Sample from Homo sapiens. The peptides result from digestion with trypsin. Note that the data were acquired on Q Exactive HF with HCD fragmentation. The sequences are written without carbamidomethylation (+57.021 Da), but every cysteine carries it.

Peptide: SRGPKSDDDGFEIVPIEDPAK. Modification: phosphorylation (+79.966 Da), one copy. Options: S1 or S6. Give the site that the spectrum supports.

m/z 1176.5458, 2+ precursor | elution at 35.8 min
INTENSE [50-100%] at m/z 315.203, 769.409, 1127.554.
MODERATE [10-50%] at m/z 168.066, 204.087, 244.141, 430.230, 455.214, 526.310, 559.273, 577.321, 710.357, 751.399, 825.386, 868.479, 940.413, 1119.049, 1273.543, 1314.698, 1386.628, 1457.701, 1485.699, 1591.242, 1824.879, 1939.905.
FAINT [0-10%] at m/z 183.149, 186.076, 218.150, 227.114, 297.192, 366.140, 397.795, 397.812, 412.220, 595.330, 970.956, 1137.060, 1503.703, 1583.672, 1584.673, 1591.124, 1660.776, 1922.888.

Compatible with b2 at 244.141 and b5 at 526.310: S6. Not compatible: S1. S6 carries the modification: SRGPKS(ph)DDDGFEIVPIEDPAK.

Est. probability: 99%
Peak identities: 218.150 -> y2 | 227.114 -> b2-NH3 | 244.141 -> b2 | 297.192 -> y3-H2O | 315.203 -> y3 | 412.220 -> y4-H2O | 430.230 -> y4 | 455.214 -> internal-PIED | 526.310 -> b5 | 559.273 -> y5 | 595.330 -> b6-H3PO4 | 710.357 -> b7-H3PO4 | 751.399 -> y7-H2O | 769.409 -> y7 | 825.386 -> b8-H3PO4 | 868.479 -> y8 | 940.413 -> b9-H3PO4 | 1127.554 -> p-H3PO4++ | 1273.543 -> b12-H3PO4 | 1314.698 -> y12 | 1386.628 -> b13-H3PO4 | 1485.699 -> b14-H3PO4 | 1583.672 -> b14 | 1584.673 -> b14 13C | 1824.879 -> b17-H3PO4 | 1939.905 -> b18-H3PO4